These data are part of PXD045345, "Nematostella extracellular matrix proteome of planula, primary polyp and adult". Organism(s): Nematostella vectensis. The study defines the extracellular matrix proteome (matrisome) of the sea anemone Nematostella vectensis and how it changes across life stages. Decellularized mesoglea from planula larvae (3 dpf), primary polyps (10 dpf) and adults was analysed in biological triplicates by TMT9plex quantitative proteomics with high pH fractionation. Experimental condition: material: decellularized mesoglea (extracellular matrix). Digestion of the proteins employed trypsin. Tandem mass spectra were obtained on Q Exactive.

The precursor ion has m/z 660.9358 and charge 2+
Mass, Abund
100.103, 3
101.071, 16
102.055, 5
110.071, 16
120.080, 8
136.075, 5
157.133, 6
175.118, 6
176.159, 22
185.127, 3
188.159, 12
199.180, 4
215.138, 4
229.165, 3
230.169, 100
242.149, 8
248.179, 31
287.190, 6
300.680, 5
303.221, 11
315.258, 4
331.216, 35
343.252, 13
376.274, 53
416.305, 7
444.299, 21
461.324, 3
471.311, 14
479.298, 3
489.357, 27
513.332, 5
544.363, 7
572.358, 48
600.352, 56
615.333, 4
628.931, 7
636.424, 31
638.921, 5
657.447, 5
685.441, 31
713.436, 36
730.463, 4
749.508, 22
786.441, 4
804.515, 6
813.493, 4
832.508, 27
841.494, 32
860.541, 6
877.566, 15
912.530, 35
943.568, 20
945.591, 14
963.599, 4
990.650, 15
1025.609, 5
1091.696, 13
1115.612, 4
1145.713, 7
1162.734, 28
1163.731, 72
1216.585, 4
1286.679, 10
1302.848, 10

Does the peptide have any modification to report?
Yes, the peptide carries a TMT 6/10/11-plex tag on the N-terminus and a TMT 6/10/11-plex tag on K7.

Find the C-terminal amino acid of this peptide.
Lysine (K).

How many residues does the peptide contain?
Peptide length = 7 residues.

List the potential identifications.
[TMT6plex]-TLQLFLK[TMT6plex] - 0.99

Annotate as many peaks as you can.
immonium Q 101.071
immonium F 120.080
tag ion 230.169
a1 303.221
b1 331.216
y1 376.274
a2 416.305
b2 444.299
y2 489.357
a3 544.363
b3 572.358
y3 636.424
a4 657.447
b4 685.441
y4 749.508
a5 804.515
b5 832.508
y5-NH3 860.541
y5 877.566
b6 945.591
y6 990.650

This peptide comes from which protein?
von Willebrand factor A domain-containing protein 5A (NEMVEDRAFT_v1g234280, A7RNW3), residues 310 to 316.

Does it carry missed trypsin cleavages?
It has none.

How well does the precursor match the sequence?
The calculated m/z is 660.9364, so the error is -0.9 ppm.

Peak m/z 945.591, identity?
m/z 945.591: b6, the first 6 residues (TLQLFL), charge 1+.